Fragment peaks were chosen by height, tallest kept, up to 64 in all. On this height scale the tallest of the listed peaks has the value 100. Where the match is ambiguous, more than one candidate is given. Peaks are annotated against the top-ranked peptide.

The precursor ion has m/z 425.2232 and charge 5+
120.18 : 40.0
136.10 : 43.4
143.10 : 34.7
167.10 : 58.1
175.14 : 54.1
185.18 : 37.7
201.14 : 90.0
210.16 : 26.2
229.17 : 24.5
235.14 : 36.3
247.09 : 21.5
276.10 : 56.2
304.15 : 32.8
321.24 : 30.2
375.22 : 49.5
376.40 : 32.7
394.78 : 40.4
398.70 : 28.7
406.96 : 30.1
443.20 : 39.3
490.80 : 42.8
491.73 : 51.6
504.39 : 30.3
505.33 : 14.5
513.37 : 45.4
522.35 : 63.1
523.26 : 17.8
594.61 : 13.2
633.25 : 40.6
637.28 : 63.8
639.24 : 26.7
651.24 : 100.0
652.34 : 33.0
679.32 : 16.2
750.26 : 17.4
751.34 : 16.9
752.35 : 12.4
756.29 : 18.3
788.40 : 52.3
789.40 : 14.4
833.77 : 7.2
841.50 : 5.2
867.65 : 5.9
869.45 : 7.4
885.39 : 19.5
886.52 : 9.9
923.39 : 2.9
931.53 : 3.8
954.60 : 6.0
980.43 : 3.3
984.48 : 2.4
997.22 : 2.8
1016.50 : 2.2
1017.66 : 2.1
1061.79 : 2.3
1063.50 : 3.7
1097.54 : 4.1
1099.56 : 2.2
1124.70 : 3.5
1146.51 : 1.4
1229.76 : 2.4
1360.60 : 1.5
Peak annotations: 120.18 immonium F | 175.14 y_1 | 201.14 a_2 | 229.17 b_2 | 276.10 y_2 | 375.22 y_3 | 394.78 y_6(2+) | 443.20 y_7(2+) | 513.37 y_9(2+) | 522.35 y_4 | 523.26 y_4 M+1 | 594.61 y_15(3+) | 651.24 y_5 | 652.34 y_5 M+1 | 750.26 b_6 | 788.40 y_6 | 789.40 y_6 M+1 | 869.45 a_7 | 885.39 y_7 | 886.52 y_7 M+1 | 954.60 y_8 | 980.43 b_8-18 | 1097.54 b_9 | 1124.70 y_10
Putative peptide: LDLHRDFTVAS(-h2o)PHEFVTR
Estimated probability: 50%
Competing matches: LDLHRDFT(-h2o)VASPHEFVTR, 25%; LDLHRD(-h2o)FTVASPHEFVTR, 10%
Measured neutral mass: 2121.080 Da

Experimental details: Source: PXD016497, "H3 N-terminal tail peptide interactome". Organism(s): Xenopus laevis. Sample conditions: material: egg extract; extract: biotinylated H3.3 N-terminal tail peptide pull-down, streptavidin beads. The proteins were cleaved with trypsin. Instrument: Orbitrap Fusion; fragmentation: HCD. Fragment m/z values are accurate only to about 0.5.